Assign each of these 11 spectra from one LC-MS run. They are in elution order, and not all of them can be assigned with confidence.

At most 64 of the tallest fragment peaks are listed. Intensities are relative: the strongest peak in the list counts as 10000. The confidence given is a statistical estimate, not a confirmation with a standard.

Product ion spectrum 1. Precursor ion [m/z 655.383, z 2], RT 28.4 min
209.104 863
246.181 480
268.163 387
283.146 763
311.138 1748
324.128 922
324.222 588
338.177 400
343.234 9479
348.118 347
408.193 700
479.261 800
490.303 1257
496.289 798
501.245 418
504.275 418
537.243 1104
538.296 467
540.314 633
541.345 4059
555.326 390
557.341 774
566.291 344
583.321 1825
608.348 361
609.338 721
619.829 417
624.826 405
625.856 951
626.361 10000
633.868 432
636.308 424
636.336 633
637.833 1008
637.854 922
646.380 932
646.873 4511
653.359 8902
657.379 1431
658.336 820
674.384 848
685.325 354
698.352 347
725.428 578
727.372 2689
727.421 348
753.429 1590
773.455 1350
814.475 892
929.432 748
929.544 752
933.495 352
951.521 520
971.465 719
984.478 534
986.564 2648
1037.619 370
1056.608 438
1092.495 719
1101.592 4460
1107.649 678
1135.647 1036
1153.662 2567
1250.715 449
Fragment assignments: y5 557.34, y8 814.48, y10 1056.61, y11 1153.66, b4 496.29, b5 583.32, b7 753.43, b9 951.52, b11 1135.65, y5-NH3 540.31, b4-NH3 479.26, b5-NH3 566.29, a5 555.33, a7 725.43, a11 1107.65, precursor-H2O²⁺ 646.38, precursor-NH3²⁺ 646.87
Sequence: RPIESAVPTLAR
Probability: 99%
PTMs: none
Protein match: Vacuolar-sorting protein BRO1 (BRO1, F4HXZ1)
Location: 538-549
Neutral mass: 1308.751 Da
Residues whose order the peaks leave open: I3-E4, A6-V7, P8-T9, L10-A11

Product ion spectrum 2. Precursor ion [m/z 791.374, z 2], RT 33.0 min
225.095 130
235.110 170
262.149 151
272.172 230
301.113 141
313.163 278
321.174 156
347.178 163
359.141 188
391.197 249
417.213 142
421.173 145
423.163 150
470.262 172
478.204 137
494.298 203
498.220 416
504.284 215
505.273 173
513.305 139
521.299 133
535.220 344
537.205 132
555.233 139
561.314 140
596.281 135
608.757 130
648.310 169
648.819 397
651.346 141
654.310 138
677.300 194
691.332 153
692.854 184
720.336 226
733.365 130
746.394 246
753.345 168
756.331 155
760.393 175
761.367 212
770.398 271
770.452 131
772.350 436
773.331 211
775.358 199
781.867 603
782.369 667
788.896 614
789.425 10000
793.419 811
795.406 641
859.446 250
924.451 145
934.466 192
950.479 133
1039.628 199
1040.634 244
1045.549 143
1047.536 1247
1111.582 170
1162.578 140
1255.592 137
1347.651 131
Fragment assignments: no assignments
Sequence: no reliable match
Neutral mass: 1580.733 Da

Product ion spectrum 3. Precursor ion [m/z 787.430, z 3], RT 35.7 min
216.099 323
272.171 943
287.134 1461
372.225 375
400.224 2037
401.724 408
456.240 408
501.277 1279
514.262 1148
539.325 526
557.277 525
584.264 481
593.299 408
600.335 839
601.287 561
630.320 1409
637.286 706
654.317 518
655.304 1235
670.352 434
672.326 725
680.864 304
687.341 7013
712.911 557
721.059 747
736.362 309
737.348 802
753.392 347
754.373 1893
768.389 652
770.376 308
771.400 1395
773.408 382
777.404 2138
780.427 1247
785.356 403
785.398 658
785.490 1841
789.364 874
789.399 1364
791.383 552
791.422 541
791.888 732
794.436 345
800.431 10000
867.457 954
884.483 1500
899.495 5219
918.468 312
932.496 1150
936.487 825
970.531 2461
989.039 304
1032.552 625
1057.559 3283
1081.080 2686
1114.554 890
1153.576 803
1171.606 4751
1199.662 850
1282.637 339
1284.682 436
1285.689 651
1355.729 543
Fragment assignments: y12 1199.66, y12²⁺ 600.34, y14²⁺ 712.91, y15²⁺ 794.44, y17²⁺ 932.50, y18²⁺ 989.04, y19²⁺ 1032.55, y20²⁺ 1081.08, y20³⁺ 721.06, b8 936.49, b14²⁺ 780.43, b8-H2O 918.47
Sequence: AKPSLFEYPKPTTVPTANTAVK
Probability: 90%
PTMs: none
Neutral mass: 2359.268 Da
Residues whose order the peaks leave open: A1-K2, F6-E7, P9-K10, P11-V14, P15-K22

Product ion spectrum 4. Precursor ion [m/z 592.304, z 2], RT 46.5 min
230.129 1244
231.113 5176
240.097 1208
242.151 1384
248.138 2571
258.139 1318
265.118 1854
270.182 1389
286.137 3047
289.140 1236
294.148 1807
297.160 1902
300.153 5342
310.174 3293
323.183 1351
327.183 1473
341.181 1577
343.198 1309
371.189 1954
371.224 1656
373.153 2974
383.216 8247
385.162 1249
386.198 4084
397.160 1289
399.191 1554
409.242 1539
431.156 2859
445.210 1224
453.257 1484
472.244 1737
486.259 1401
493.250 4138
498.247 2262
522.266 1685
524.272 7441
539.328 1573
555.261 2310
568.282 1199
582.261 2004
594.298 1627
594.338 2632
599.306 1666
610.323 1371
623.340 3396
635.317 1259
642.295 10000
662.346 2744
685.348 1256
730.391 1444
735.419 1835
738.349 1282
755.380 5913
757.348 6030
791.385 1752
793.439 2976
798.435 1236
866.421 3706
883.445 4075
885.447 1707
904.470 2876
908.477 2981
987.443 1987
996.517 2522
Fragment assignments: y2 310.17, y3 409.24, y4 524.27, y5 623.34, y7 793.44, y8 908.48, b3-H2O 373.15, b4-NH3 431.16, b7-H2O 757.35, a2 248.14, GLV internal 270.18, N(deam)GL internal 286.14
Sequence: QFN(deam)GLVDVYK
Probability: 99%
PTMs: deamidation on N3
Neutral mass: 1182.593 Da
Residues whose order the peaks leave open: Q1-F2, G4-L5, Y9-K10

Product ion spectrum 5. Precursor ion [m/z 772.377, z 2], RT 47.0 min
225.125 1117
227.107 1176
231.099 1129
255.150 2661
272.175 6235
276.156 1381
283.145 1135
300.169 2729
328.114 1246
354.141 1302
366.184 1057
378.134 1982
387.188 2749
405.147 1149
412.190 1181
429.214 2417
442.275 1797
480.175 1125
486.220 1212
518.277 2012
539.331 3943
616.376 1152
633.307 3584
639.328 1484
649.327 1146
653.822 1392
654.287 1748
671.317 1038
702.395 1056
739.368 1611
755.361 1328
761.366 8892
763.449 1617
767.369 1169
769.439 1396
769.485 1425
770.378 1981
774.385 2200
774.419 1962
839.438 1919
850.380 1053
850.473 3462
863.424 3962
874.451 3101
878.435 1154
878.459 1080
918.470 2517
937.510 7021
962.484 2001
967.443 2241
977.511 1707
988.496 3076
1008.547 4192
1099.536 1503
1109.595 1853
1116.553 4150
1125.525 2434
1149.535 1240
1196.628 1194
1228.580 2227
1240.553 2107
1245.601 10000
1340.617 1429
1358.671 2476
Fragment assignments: y5 616.38, y6 763.45, y7 850.47, y8 937.51, y9 1008.55, y10 1109.60, y11 1196.63, b3-H2O 328.11, a2 231.10
Sequence: EESSTASSFLQSIR as its M+2 isotope
Probability: 99%
PTMs: none
Neutral mass: 1542.739 Da (M+2 peak)
Residues whose order the peaks leave open: E1-S3, L10-R14

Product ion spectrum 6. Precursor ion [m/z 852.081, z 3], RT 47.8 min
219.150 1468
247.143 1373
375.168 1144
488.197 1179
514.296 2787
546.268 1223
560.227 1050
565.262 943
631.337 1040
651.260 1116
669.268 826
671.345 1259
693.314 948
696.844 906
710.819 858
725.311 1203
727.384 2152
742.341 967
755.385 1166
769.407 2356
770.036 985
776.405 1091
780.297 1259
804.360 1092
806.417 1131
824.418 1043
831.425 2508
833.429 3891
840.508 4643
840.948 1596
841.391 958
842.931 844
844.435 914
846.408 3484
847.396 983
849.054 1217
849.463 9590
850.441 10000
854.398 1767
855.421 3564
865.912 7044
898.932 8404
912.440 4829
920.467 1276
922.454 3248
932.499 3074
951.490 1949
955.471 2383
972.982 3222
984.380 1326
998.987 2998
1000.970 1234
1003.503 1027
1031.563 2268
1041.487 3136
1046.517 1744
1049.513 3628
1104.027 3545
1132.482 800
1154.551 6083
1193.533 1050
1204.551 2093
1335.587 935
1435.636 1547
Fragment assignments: y9 1003.50, y16²⁺ 865.91, y17²⁺ 922.45, y18²⁺ 972.98, y19²⁺ 1046.52, y20²⁺ 1104.03, y21²⁺ 1154.55, y21³⁺ 770.04, b2 247.14, b7 824.42, b7-H2O 806.42, a2 219.15, precursor-NH3³⁺ 846.41
Sequence: VFTDFTLGGNQEEIAADEENVKK
Probability: 90%
PTMs: none
Neutral mass: 2553.221 Da
Residues whose order the peaks leave open: V1-F2, G8-I14, A15-K23

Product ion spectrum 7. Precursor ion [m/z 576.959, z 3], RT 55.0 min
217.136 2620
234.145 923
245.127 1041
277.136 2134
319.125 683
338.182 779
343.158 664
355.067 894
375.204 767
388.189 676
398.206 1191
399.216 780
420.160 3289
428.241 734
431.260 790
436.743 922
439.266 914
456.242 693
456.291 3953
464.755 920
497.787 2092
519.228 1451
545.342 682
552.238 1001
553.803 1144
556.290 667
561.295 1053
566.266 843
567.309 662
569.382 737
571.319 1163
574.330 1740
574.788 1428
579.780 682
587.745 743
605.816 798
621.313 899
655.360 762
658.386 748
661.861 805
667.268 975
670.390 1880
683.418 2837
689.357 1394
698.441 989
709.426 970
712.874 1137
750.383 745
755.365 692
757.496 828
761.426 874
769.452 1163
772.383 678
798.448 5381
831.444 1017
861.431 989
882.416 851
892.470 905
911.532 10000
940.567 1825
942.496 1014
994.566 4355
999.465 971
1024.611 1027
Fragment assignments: y2 234.15, y6 670.39, y7 769.45, y9 994.57, y9²⁺ 497.79, y12²⁺ 655.36, y13²⁺ 712.87, b3 420.16, b4 519.23, a2 277.14, HSI internal 338.18
Sequence: (+26)-MFDVSEPQVHSIVSK
Probability: 85%
PTMs: an acetaldehyde adduct on the N-terminus
Neutral mass: 1727.855 Da
Residues whose order the peaks leave open: M1-F2, S5-E6, P7-Q8, H10-V13, S14-K15

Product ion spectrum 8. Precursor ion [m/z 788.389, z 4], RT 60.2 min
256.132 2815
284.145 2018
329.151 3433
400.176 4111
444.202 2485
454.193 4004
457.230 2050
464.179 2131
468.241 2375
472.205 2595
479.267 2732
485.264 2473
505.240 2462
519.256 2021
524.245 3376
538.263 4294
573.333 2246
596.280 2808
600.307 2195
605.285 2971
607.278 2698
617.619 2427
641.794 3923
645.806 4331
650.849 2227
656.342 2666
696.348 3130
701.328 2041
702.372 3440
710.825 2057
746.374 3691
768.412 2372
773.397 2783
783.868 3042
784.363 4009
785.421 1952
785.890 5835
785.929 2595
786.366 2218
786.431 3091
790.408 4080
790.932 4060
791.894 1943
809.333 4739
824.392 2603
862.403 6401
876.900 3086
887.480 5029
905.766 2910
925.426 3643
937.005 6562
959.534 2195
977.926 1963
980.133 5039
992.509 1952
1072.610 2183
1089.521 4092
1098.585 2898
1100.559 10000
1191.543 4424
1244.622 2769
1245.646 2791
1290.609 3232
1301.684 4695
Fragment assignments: y4 505.24, y10 1191.54, y10²⁺ 596.28, y11 1290.61, y11²⁺ 645.81, y13²⁺ 783.87, y14²⁺ 876.90, y15²⁺ 925.43, y26³⁺ 980.13, b10 959.53, b11 1072.61, b13 1301.68, y12-H2O²⁺ 701.33, y13²⁺+i 784.36
Sequence: VLGAVPHDLGINDPWFEVN(deam)GYTLHNTDR
Probability: 75%
Neutral mass: 3149.527 Da

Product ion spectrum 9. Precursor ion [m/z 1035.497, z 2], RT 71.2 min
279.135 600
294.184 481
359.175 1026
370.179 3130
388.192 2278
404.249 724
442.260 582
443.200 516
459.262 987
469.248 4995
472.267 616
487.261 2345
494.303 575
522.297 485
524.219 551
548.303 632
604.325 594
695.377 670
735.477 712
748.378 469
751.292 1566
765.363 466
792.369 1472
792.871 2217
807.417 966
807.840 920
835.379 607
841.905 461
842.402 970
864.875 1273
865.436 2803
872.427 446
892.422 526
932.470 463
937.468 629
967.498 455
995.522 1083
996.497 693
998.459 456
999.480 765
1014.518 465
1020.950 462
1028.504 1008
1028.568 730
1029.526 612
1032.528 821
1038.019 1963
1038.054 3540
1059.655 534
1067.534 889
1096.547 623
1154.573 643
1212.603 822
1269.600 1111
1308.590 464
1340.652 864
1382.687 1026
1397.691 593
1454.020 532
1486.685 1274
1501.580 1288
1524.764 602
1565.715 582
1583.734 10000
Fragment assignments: y2 294.18, y10 1096.55, y14 1486.69, y15 1583.73, y15²⁺ 792.37, y16²⁺ 841.91, y17²⁺ 892.42, b3 388.19, b4 487.26, y15-H2O 1565.72, b3-H2O 370.18, b4-H2O 469.25, a4 459.26, y15²⁺+i 792.87
Sequence: (+26)-LM(ox)TVPSDSTTGSSGNWLFK
Probability: 40%
Neutral mass: 2068.979 Da

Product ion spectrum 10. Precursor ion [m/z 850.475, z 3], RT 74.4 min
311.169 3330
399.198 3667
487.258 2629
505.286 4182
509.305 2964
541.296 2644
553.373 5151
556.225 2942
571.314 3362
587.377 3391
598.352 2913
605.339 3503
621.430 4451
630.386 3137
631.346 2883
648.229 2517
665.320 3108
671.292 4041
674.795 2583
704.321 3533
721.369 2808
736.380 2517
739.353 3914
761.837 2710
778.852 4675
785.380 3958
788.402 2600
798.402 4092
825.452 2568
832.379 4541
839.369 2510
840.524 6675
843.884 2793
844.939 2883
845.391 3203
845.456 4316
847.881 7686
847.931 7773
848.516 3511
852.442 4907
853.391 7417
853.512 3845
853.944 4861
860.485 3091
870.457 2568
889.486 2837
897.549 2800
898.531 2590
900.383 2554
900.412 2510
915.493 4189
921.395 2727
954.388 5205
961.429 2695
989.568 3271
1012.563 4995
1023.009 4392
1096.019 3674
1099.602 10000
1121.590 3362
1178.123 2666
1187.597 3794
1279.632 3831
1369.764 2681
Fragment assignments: y6 630.39, y8 840.52, y9 897.55, y10 1012.56, y11 1099.60, b7 598.35, y11-H2O²⁺ 541.30
Sequence: LALTAAGSNPLVTQLSN(deam)GPLGALLEK
Probability: 55%
Neutral mass: 2548.403 Da

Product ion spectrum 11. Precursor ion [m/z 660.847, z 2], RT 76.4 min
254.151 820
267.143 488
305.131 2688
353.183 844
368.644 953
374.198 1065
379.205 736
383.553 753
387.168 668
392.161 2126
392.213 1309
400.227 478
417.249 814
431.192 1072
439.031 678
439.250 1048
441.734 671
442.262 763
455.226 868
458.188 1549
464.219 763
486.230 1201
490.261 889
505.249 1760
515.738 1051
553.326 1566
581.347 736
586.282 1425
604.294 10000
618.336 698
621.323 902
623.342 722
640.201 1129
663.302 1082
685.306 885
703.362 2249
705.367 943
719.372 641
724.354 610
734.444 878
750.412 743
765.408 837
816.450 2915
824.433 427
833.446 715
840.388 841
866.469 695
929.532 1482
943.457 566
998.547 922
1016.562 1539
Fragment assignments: y4 392.21, y6 604.29, y7 703.36, y8 816.45, y9 929.53, y10 1016.56, b2 305.13, b3 392.16, b4 505.25, b5 618.34, y6-H2O 586.28, y10-H2O 998.55, PDSSA internal 458.19
Sequence: (+26)-MFSILVPDSSAK
Probability: 90%
PTMs: an acetaldehyde adduct on the N-terminus
Protein match: Vacuolar-sorting protein BRO1 (BRO1, F4HXZ1)
Location: 365-376
Neutral mass: 1319.679 Da
Residues whose order the peaks leave open: M1-F2, P7-D8, S9-K12

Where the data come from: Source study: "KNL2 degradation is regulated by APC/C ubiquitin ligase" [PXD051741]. Sample from Arabidopsis thaliana. Protease for the digest: trypsin. Mass spectrometer used: maXis.